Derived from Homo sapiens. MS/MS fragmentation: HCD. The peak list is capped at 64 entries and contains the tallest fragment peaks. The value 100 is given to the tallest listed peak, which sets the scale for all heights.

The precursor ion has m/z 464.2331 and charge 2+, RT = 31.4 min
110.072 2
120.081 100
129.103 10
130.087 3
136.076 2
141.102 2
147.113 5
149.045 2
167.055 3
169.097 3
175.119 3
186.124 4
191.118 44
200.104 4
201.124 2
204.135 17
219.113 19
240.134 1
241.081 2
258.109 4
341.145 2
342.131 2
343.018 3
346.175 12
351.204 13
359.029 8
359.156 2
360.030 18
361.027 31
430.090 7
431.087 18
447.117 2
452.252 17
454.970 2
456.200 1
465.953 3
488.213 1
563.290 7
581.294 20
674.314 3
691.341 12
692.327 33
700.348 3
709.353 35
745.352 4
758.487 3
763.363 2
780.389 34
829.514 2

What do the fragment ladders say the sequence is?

The 2+ precursor at m/z 464.2331 corresponds to a neutral mass of 926.452 Da.

With water plus a proton (19.018) as the starting point, the y ladder from the C-terminus reads:
y1 147.113: +128.095 = K
y2 204.135: +57.022 = G
y3 351.204: +147.069 = F
y4 452.252: +101.048 = T
y5 581.294: +129.042 = E
y6 709.353: +128.059 = Q
y7 780.389: +71.036 = A
Beyond the last y ion, up to the whole peptide (MH+): 147.07 = F

matched_peptide = FAQETFGK; calculated_mass = 926.450 Da.

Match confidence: 0.99
Labelled peaks: 120.081 = immonium F; 129.103 = y1-H2O; 130.087 = y1-NH3; 147.113 = y1; 186.124 = y2-H2O; 191.118 = a2; 200.104 = int AQ; 204.135 = y2; 219.113 = b2; 258.109 = int QE; 341.145 = int QET-H2O; 346.175 = y6-H2O++; 351.204 = y3; 359.156 = int QET; 452.252 = y4; 581.294 = y5; 691.341 = y6-H2O; 692.327 = y6-NH3; 709.353 = y6; 763.363 = y7-NH3; 780.389 = y7